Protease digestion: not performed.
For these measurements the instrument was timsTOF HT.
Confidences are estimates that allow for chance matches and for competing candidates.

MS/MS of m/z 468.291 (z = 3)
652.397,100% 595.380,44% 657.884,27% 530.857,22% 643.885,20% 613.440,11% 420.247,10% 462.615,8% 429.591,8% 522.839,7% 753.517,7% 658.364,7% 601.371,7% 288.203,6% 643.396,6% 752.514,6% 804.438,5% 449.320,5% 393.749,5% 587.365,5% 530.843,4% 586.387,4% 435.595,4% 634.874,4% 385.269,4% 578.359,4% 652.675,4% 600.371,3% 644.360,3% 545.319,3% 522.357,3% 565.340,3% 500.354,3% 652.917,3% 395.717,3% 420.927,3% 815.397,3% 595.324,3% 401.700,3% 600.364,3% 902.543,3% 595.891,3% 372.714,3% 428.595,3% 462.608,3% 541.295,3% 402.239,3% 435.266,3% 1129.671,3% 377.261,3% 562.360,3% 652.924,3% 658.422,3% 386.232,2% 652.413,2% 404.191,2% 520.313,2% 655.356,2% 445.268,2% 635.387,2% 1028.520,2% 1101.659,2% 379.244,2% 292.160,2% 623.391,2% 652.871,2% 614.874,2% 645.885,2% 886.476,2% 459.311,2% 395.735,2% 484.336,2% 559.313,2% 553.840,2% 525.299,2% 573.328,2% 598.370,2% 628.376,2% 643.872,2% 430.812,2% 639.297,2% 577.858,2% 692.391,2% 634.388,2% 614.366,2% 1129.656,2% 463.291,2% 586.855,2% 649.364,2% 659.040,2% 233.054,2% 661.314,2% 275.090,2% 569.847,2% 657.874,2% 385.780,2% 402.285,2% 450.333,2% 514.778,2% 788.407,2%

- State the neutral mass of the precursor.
  In daltons, 1401.851, from (m/z − 1.00728) × 3.

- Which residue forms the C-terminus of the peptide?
  Arginine, R.

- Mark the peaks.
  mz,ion
288.203,y2
385.269,y6(2+)
395.717,b6(2+)
435.266,y10(3+)
449.320,y7(2+)
462.615,p-17(3+)
500.354,y4
530.857,y8(2+)
586.855,y9-17(2+)
595.380,y9(2+)
613.440,y5
614.874,b10(2+)
643.396,y10-18(2+)
643.885,y10-17(2+)
652.397,y10(2+)
752.514,y6-17
886.476,b7-17

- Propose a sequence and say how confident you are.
  1) VNEYKRIVLLR 99%